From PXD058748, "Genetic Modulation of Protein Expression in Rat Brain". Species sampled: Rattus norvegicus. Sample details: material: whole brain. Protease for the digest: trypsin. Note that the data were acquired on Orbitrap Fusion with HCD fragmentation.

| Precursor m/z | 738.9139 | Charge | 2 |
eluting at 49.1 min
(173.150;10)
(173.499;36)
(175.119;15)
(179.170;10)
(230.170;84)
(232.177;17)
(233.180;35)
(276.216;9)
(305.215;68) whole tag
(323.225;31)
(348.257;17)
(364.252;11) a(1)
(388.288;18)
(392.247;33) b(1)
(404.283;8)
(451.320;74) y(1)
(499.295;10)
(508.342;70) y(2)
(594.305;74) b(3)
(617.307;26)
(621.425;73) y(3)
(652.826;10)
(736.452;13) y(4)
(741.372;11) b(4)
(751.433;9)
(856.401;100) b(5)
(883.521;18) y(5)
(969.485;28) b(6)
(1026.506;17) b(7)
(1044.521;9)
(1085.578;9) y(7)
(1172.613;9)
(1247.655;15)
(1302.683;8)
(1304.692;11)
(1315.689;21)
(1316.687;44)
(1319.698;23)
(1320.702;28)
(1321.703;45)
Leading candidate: (tmtpro)-SSDFDLGK(tmtpro)
Probability correct: 99%
Modifications: a TMTpro tag on the N-terminus and a TMTpro tag on K8
Precursor error: +1.0 ppm
Matched intensity: 52%
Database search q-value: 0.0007
Measured neutral mass: 1475.813 Da